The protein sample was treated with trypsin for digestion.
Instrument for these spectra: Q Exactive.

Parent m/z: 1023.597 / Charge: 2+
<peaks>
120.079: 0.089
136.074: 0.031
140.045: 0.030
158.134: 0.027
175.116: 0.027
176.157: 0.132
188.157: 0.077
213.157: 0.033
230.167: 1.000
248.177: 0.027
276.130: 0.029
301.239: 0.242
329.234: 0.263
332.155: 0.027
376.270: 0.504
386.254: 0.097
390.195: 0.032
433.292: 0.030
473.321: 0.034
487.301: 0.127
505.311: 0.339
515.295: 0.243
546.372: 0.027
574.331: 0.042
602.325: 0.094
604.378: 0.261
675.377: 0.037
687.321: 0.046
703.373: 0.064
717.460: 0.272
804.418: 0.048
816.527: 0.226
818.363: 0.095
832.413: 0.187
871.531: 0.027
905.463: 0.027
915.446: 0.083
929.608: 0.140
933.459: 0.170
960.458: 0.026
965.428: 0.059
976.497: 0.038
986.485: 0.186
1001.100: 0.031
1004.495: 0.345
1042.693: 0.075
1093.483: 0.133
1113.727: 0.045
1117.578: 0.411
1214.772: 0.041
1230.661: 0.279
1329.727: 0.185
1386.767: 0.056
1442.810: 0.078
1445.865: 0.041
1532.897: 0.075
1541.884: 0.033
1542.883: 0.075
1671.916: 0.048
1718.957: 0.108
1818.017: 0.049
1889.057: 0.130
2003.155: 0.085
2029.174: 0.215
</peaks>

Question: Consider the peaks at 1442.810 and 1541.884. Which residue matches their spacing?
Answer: The match is valine (V): gap 99.074, residue mass 99.068.

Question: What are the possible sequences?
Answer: [TMT6plex]-VGESTETALIVLVEK[TMT6plex]
Reliability: 90%
Lower-ranked matches: nothing close

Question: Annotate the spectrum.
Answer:
- whole tag, 230.167
- y1, 376.270
- b9, 1117.578
- b8, 1004.495
- y2, 505.311
- b10, 1230.661
- y4, 717.460
- b1, 329.234
- y3, 604.378
- b3, 515.295
- a1, 301.239
- y5, 816.527
- b6, 832.413
- b8-18, 986.485
- b11, 1329.727
- b7, 933.459
- y6, 929.608
- a3, 487.301
- b2, 386.254
- b4, 602.325
- b7-18, 915.446
- b12, 1442.810
- y7, 1042.693
- b5, 703.373
- a6, 804.418
- y8, 1113.727
- a4, 574.331
- y9, 1214.772
- a8, 976.497
- a5, 675.377
- b13, 1541.884
- int IV, 213.157
- a7, 905.463

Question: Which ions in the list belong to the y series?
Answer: y1, y2, y3, y4, y5, y6, y7, y8 and y9.